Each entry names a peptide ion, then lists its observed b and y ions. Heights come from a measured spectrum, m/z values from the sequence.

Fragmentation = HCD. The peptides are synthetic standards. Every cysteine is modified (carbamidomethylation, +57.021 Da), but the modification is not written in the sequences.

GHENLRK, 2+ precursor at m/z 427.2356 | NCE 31
147.113 19 y1
195.088 100 b2
303.214 6 y2
324.130 10 b3
354.183 8 b6++
398.725 40 y6++
416.298 5 y3
530.341 28 y4
659.383 96 y5

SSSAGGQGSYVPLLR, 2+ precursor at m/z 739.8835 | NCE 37
175.071 9 b2
175.119 24 y1
262.103 6 b3
288.203 5 y2
333.140 2 b4
390.162 2 b5
401.287 3 y3
447.183 1 b6
498.340 100 y4
575.242 2 b7
597.408 20 y5
632.263 1 b8
760.472 23 y6
847.504 22 y7
904.525 75 y8
1032.584 16 y9
1089.605 23 y10
1146.627 45 y11
1217.664 8 y12
1304.696 4 y13

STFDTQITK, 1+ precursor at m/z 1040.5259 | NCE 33
147.113 21 y1
189.087 44 b2
248.160 52 y2
336.155 14 b3
361.245 58 y3
451.182 87 b4
489.303 44 y4
552.230 100 b5
590.351 88 y5
680.289 79 b6
705.378 25 y6
793.373 38 b7
852.446 20 y7
894.420 10 b8
953.494 6 y8

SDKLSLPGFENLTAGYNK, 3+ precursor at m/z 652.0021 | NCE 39
147.113 28 y1
203.066 5 b2
261.156 97 y2
327.166 3 y6++
331.161 19 b3
424.219 26 y3
444.245 36 b4
473.256 3 b9++
481.241 78 y4
531.277 39 b5
552.278 74 y5
644.361 55 b6
653.325 100 y6
655.822 3 y12++
766.409 21 y7
798.436 25 b8
880.452 21 y8
904.447 2 b17++
945.504 6 b9
1009.495 5 y9
1074.547 6 b10
1156.563 2 y10
1188.589 4 b11
1213.585 6 y11

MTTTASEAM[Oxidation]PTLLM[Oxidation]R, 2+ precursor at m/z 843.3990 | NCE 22
175.119 6 y1
233.095 5 b2
322.154 11 y2
334.143 1 b3
435.191 2 b4
435.238 19 y3
506.228 12 b5
548.323 7 y4
590.789 2 y10++
593.260 5 b6
626.307 3 y11++
649.370 2 y5
676.831 8 y12++
722.303 7 b7
727.355 21 y13++
746.423 100 y6
777.879 4 y14++
793.340 12 b8
893.458 35 y7
940.375 25 b9
964.495 40 y8
1093.538 22 y9
1138.475 3 b11
1180.570 57 y10
1251.607 23 y11
1352.655 7 y12
1364.644 3 b13
1453.703 4 y13
1511.679 2 b14

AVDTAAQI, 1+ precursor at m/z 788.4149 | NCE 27
171.113 11 b2
260.160 41 y2
286.140 24 b3
331.198 20 y3
387.187 42 b4
402.235 8 y4
458.225 96 b5
503.282 7 y5
529.262 100 b6
618.309 4 y6
657.320 48 b7

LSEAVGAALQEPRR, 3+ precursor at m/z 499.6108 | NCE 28
175.119 3 y1
201.123 21 b2
330.166 4 b3
399.733 2 y6++
401.203 7 b4
428.273 5 y3
435.251 6 y7++
470.770 6 y8++
499.281 100 y9++
500.271 17 b5
548.815 50 y10++
584.333 58 y11++
648.855 83 y12++
685.374 2 y5
692.371 90 y13++
798.458 1 y6

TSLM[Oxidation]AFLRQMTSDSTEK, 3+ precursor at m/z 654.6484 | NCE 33
147.113 32 y1
189.087 32 b2
276.155 13 y2
302.171 3 b3
377.203 9 y3
449.206 6 b4
464.235 26 y4
579.262 6 y5
591.775 14 y10++
648.317 21 y11++
648.826 10 b11++
666.294 13 y6
667.312 3 b6
721.851 32 y12++
757.369 100 y13++
767.342 18 y7
830.887 71 y14++
887.429 28 y15++
898.382 9 y8
930.945 12 y16++
936.497 3 b8
1026.441 2 y9

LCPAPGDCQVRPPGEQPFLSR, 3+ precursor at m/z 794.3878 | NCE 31
175.119 3 y1
274.122 21 b2
442.212 2 b4
564.296 2 y10++
619.356 3 y5
642.346 3 y11++
691.881 3 y12++
747.415 4 y6
755.910 3 y13++
835.925 25 y14++
893.439 5 y15++
921.949 13 y16++
970.476 65 y17++
1005.994 9 y18++
1030.532 1 y9
1054.521 100 y19++
1127.584 10 y10

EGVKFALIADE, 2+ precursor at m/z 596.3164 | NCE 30
148.060 73 y1
187.071 31 b2
263.087 100 y2
286.140 4 b3
334.124 31 y3
447.209 7 y4
561.303 6 b5
632.340 13 b6
745.424 57 b7
858.508 37 b8
906.493 6 y8
929.545 21 b9
1044.572 9 b10